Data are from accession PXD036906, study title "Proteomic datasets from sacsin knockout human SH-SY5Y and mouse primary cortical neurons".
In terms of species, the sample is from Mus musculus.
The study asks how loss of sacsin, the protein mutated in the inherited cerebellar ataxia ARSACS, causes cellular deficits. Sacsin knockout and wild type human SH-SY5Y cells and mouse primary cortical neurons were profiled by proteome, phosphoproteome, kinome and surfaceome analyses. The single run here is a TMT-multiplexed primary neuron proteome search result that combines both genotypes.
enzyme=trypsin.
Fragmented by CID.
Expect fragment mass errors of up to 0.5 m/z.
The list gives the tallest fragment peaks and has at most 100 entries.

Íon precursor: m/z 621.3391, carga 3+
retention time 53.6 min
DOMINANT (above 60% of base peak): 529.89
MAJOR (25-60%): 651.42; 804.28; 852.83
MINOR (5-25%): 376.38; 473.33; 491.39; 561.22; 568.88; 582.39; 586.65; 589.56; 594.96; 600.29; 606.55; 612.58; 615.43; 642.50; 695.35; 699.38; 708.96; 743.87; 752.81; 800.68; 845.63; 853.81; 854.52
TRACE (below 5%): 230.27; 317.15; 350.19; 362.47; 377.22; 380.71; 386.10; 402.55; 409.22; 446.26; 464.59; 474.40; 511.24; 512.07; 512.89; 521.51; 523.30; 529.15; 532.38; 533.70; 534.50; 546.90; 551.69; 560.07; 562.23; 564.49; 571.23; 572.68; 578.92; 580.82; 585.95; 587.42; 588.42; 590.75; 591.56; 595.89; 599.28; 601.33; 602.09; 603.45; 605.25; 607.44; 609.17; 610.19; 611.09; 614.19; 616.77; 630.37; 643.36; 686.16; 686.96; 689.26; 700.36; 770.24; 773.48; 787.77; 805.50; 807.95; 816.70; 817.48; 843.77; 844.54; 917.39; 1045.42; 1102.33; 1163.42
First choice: [+229.1629]-SEDQDLQGLRDK[+229.1629] 99%
Modifications: a TMT 6/10/11-plex tag on the N-terminus and a TMT 6/10/11-plex tag on K12
Molecular formula: C72[13C]8H134N20[15N]2O28
Monoisotopic mass: 1860.9947 Da
Error: +0.4 ppm
Intensity explained: 47%
Cleavages seen: 8 of 11
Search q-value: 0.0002
Taxon: Mus musculus
Observed mass: 1860.995 Da
Residues the ladder does not order: Q4-D5, G8-R10
Annotated peaks: y1 at 376.38, y2 at 491.39, y5 at 817.48, y7(2+) at 529.89, y9(2+) at 651.42, y10(2+) at 708.96, y11(2+) at 773.48, b2 at 446.26, b3 at 561.22, b5 at 804.28, b6 at 917.39, b11(2+) at 743.87, y3-NH3 at 630.37, p-H2O(3+) at 615.43, y1 isotope at 377.22, b3 isotope at 562.23